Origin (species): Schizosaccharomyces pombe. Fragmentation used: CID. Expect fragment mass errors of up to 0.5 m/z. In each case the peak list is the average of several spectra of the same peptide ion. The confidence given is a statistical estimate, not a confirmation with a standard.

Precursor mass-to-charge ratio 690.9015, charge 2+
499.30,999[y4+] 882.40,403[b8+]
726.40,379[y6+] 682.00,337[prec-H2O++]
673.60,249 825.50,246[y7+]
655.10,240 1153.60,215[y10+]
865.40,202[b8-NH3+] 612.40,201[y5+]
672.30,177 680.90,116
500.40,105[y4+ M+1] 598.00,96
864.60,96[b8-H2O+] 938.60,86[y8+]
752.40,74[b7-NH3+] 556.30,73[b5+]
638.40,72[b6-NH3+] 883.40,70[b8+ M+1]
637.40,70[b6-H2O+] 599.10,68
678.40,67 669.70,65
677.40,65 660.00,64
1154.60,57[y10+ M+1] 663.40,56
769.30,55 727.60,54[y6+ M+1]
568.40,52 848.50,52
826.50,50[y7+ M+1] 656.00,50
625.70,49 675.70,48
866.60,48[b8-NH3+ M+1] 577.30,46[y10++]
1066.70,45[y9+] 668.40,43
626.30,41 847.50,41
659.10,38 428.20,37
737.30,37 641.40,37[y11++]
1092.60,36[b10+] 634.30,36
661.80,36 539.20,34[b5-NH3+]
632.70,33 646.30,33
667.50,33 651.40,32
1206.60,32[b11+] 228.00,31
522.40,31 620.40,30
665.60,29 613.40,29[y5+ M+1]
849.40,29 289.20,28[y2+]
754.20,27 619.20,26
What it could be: {"VQSQLVNLPINR": "secure"}
Formula: C60H105N19O18
Calculated monoisotopic mass: 1379.7885 Da
Share of listed intensity explained: 65%
Protein match: Fe-S cluster assembly protein dre2 (dre2, O74821)
Residues: 41-52
Species: Schizosaccharomyces pombe